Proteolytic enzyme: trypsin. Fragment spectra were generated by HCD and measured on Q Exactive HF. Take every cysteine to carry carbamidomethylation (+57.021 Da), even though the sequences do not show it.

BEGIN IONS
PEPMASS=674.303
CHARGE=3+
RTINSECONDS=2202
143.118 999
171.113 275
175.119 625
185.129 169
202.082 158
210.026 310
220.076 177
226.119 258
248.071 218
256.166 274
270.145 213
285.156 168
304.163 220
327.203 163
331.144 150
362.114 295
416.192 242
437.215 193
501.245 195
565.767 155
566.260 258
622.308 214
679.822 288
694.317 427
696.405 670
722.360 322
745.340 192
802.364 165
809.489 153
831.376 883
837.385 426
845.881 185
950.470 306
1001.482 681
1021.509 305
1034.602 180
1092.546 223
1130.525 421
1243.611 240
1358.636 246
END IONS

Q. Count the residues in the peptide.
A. Length: 17 residues.

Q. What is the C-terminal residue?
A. It is arginine (R).

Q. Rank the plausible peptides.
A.
1) AVCSNMDLEGIHQEFDR - 99%

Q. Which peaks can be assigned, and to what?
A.
m/z 143.118: a2
m/z 171.113: b2
m/z 175.119: y1
m/z 202.082: SN internal
m/z 220.076: CS-CO internal
m/z 248.071: CS internal
m/z 331.144: b3
m/z 362.114: CSN internal
m/z 416.192: y6 2+
m/z 437.215: y3
m/z 501.245: y8 2+
m/z 565.767: y9 2+
m/z 566.260: y4
m/z 622.308: y10 2+
m/z 679.822: y11 2+
m/z 694.317: y5
m/z 745.340: y12 2+
m/z 802.364: y13 2+
m/z 831.376: y6
m/z 845.881: y14 2+
m/z 1001.482: y8
m/z 1130.525: y9
m/z 1243.611: y10
m/z 1358.636: y11

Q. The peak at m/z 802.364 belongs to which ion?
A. m/z 802.364 represents y13 2+, namely the last 13 residues (NMDLEGIHQEFDR), charge 2+.